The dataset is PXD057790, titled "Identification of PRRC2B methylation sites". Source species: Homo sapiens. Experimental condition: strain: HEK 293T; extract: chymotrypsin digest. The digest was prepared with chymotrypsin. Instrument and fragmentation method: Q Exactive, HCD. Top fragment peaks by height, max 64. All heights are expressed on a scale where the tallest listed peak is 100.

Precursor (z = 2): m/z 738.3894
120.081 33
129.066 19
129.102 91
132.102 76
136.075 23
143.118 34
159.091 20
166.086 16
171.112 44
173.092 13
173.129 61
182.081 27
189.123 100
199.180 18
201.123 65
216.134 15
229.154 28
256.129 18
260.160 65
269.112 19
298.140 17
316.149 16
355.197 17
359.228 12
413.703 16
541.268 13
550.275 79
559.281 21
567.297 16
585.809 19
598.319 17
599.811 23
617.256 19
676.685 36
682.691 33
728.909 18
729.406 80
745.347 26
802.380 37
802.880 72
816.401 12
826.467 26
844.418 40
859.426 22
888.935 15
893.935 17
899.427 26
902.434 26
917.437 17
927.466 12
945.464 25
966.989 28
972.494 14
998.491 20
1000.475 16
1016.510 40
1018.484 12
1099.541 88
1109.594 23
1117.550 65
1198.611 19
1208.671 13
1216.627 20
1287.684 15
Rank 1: VTDWDKVTATVAGL
How sure: almost certain, 99%
Precursor mass error: -1.7 ppm | Explained intensity: 51% | Backbone bonds with an ion: 11 of 13 | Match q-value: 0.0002 | Source protein: ATPase family AAA domain-containing protein 3A (ATAD3A, Q9NVI7) | Organism: Homo sapiens | Observed mass: 1474.764 Da | Order not fixed by the main ion series: V1-T2, W4-D5
Ions assigned: y2 (189.123), b10-H2O (1099.541), b10-H2O++ (550.275), y1 (132.102), b10 (1117.550), b2 (201.123), y3 (260.160), a2 (173.129), y2-H2O (171.112), b7 (844.418), b9 (1016.510), b6 (745.347), b8 (945.464), b11-H2O++ (599.811), b10++ (559.281), b9-H2O (998.491), b11 (1216.627), W immonium (159.091), b11-H2O (1198.611), b5 (617.256), internal AG (129.066), b3-H2O (298.140), b7-H2O++ (413.703), b3 (316.149), internal TA (173.092), y4 (359.228)